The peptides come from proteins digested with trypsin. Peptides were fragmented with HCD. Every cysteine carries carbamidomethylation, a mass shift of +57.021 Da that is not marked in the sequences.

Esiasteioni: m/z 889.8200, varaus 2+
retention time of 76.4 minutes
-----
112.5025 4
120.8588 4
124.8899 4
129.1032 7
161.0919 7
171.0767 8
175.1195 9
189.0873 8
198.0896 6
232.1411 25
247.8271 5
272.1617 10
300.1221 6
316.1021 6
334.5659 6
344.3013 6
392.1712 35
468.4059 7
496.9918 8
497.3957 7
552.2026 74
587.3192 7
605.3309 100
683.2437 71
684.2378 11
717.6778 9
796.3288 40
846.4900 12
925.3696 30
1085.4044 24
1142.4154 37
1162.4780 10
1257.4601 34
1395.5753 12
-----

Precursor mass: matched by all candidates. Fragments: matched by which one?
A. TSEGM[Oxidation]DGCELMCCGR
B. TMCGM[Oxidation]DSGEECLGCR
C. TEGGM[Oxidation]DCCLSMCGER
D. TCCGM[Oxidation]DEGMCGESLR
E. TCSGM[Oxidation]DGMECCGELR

A (TSEGM[Oxidation]DGCELMCCGR). Matching b and y ions: 11 for A, 2 for B, 1 for C, 1 for D and 1 for E.

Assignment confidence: 0.99
Identified fragments:
552.2026 → y_4
683.2437 → y_5
796.3288 → y_6
1142.4154 → y_9
392.1712 → y_3
1257.4601 → y_10
925.3696 → y_7
232.1411 → y_2
1085.4044 → y_8
175.1195 → y_1
189.0873 → b_2
171.0767 → b_2-H2O
161.0919 → a_2
300.1221 → b_3-H2O